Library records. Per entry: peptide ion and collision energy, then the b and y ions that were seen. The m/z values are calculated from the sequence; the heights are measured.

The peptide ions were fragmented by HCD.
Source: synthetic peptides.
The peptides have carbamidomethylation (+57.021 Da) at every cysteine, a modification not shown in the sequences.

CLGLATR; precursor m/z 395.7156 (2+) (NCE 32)
175.119	13	y1
274.122	5	b2
276.167	3	y2
331.143	8	b3
347.204	15	y3
444.228	1	b4
460.288	8	y4
517.309	100	y5
630.393	14	y6

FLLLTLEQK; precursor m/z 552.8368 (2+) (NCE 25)
147.113	3	y1
261.160	98	b2
275.171	6	y2
366.219	1	y6^2
374.244	36	b3
404.214	6	y3
422.761	10	y7^2
479.303	2	y8^2
487.328	6	b4
517.298	10	y4
588.376	2	b5
618.346	45	y5
701.460	1	b6
731.430	52	y6
830.502	1	b7
844.514	100	y7
957.598	7	y8

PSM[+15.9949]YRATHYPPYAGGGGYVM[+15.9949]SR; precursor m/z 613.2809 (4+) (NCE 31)
175.119	15	y1
185.092	6	b2
254.631	14	y4^2
262.151	15	y2
336.163	16	y5^2
364.673	6	y6^2
375.171	11	b9^3
393.184	10	y7^2
407.522	26	b10^3
409.186	65	y3
421.695	8	y8^2
439.873	4	b11^3
450.206	7	y9^2
480.721	31	b8^2
494.227	11	b12^3
508.255	100	y4
517.906	13	b13^3
536.914	14	b14^3
543.249	8	y15^3
555.921	10	b15^3
562.253	78	b9^2
574.928	6	b16^3
610.779	41	b10^2
659.306	13	b11^2
664.309	15	y13^2
671.318	29	y5
728.340	33	y6
740.838	45	b12^2
776.356	18	b13^2
785.361	24	y7
804.867	15	b14^2
823.377	7	b7
833.378	13	b15^2
842.383	26	y8
861.888	8	b16^2
890.399	25	b17^2
899.404	31	y9
960.436	14	b8
970.441	16	y10
1123.499	33	b9

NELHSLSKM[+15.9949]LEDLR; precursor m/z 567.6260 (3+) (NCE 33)
175.119	19	y1
244.093	34	b2
288.203	100	y2
357.177	11	b3
396.700	4	y6^2
403.230	10	y3
455.243	2	b8^2
460.747	3	y7^2
494.236	8	b4
504.263	6	y8^2
528.761	2	b9^2
532.273	21	y4
560.805	3	y9^2
581.268	6	b5
585.303	1	b10^2
604.321	17	y10^2
645.357	35	y5
672.851	26	y11^2
694.352	5	b6
707.338	6	b12^2
729.393	23	y12^2
781.384	5	b7
792.392	14	y6
793.914	2	y13^2
909.479	8	b8
1007.519	4	y8
1120.603	1	y9
1207.635	4	y10

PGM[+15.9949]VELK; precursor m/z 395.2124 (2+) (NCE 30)
147.113	95	y1
155.081	47	b2
260.197	96	y2
302.117	66	b3
389.239	15	y3
401.185	37	b4
488.308	23	y4
530.228	52	b5
635.343	15	y5
692.365	100	y6

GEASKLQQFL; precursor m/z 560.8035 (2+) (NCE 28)
132.102	31	y1
187.071	100	b2
258.108	15	b3
279.170	62	y2
345.140	9	b4
357.693	5	b7^2
407.229	7	y3
421.722	10	b8^2
473.235	9	b5
532.293	1	y9^2
535.287	4	y4
586.320	25	b6
648.372	3	y5
714.378	41	b7
776.466	12	y6
842.437	72	b8
863.499	26	y7
934.536	39	y8
989.505	9	b9

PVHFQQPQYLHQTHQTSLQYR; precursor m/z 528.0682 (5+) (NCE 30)
175.119	9	y1
197.128	5	b2
305.161	63	b5^2
334.187	42	b3
338.182	21	y2
369.190	29	b6^2
417.716	6	b7^2
466.241	59	y3
466.901	6	y11^3
481.256	29	b4
481.746	18	b8^2
501.921	5	b12^3
516.765	8	y8^2
567.289	22	y9^2
579.325	42	y4
609.314	67	b5
631.318	26	y10^2
633.987	100	y15^3
666.357	92	y5
699.847	61	y11^2
737.373	28	b6
756.389	20	y12^2
767.405	83	y6
802.902	6	b13^2
837.921	56	y13^2
895.463	30	y7
901.950	7	y14^2
950.477	6	y15^2
1133.570	9	y9

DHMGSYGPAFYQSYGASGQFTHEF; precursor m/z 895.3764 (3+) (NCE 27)
166.086	13	y1
253.093	15	b2
432.188	26	y3
458.685	23	b9^2
532.219	16	b10^2
533.235	23	y4
613.750	11	b11^2
622.273	15	y11^2
677.780	20	b12^2
680.304	28	y5
721.296	21	b13^2
748.272	29	b7
865.384	46	y7
916.362	66	b9
952.416	76	y8
1023.453	22	y9
1063.430	94	b10
1080.474	100	y10
1226.494	28	b11
1243.538	22	y11
1330.570	26	y12

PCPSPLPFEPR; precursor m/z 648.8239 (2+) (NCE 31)
175.119	3	y1
258.091	83	b2
272.172	17	y2
323.171	4	y5^2
355.143	1	b3
401.214	1	y3
428.240	8	y7^2
442.175	5	b4
471.756	2	y8^2
520.282	8	y9^2
539.228	1	b5
548.283	1	y4
600.298	16	y10^2
645.336	20	y5
652.312	3	b6
758.420	3	y6
855.472	23	y7
942.504	7	y8
1025.476	1	b9
1039.557	100	y9
1199.588	2	y10

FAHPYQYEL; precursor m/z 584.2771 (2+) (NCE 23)
132.102	48	y1
261.145	16	y2
356.172	14	b3
372.677	13	b6^2
424.208	10	y3
454.208	21	b7^2
518.730	62	b8^2
552.266	4	y4
616.288	9	b5
744.346	76	b6
812.383	4	y6
907.410	100	b7
1036.452	100	b8

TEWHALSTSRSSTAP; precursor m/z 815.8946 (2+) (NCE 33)
116.071	20	y1
231.098	9	b2
554.236	35	b4
607.810	50	y12^2
625.273	48	b5
672.321	14	b12^2
700.849	25	y13^2
705.353	13	y7
722.844	20	b13^2
758.363	23	b14^2
806.400	12	y8
893.432	60	y9
1006.516	74	y10
1077.553	100	y11
1214.612	26	y12

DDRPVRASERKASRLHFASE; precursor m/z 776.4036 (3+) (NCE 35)
148.060	46	y1
235.092	36	y2
387.162	60	b3
591.802	23	b10^2
651.357	87	y11^2
759.395	100	y13^2
971.024	35	y17^2
1145.606	28	y10

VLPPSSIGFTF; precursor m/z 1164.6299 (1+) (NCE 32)
166.086	1	y1
213.160	4	b2
267.134	3	y2
310.213	1	b3
407.265	1	b4
414.202	1	y3
471.224	1	y4
581.329	6	b6
584.308	2	y5
671.340	1	y6
694.413	4	b7
751.435	2	b8
758.372	1	y7
855.425	9	y8
898.503	2	b9
952.477	100	y9
999.551	1	b10
1065.562	1	y10

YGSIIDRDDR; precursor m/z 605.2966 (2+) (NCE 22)
175.119	25	y1
290.146	100	y2
308.124	2	b3
421.208	2	b4
495.254	4	y8^2
534.292	1	b5
561.274	12	y4
649.319	12	b6
920.447	79	b8
1035.474	21	b9